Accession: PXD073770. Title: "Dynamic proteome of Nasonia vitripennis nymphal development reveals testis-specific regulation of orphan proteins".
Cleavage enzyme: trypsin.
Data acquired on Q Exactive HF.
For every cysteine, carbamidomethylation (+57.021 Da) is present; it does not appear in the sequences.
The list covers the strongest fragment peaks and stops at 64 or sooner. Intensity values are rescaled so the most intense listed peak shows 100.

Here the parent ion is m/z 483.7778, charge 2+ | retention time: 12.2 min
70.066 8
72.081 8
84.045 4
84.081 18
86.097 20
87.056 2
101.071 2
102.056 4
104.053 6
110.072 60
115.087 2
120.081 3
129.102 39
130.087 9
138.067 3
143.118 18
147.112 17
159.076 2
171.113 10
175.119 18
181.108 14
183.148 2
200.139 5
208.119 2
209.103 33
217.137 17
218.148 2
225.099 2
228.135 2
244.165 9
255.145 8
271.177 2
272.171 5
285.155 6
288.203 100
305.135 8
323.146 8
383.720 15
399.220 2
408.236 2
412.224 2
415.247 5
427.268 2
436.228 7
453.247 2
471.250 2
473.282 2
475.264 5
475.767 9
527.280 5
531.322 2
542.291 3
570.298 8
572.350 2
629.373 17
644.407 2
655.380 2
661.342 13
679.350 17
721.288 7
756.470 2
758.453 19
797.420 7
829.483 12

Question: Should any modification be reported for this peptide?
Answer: No, none to report.

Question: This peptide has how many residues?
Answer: Number of residues: 8.

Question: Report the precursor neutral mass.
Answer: The expression (m/z − 1.00728) × 2 evaluates to 965.541 Da.

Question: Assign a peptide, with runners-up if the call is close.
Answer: HANIKDIR (99%)

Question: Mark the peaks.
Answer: 84.081 Imm-K-NH3 | 86.097 Imm-L/I | 87.056 Imm-N | 110.072 Imm-H | 175.119 y1 | 181.108 a2 | 200.139 internal NI-CO | 209.103 b2 | 228.135 internal NI | 271.177 y2-NH3 | 288.203 y2 | 305.135 b3-H2O | 323.146 b3 | 408.236 a4 | 415.247 y7 2+ | 427.268 internal ANIK | 436.228 b4 | 475.264 precursor-NH3 2+ | 531.322 y4 | 644.407 y5 | 661.342 b6-H2O | 679.350 b6 | 758.453 y6 | 829.483 y7

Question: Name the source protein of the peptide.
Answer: NADH dehydrogenase [ubiquinone] 1 alpha subcomplex subunit 6 (100115994, A0A7M6URV2), residues 65 to 72.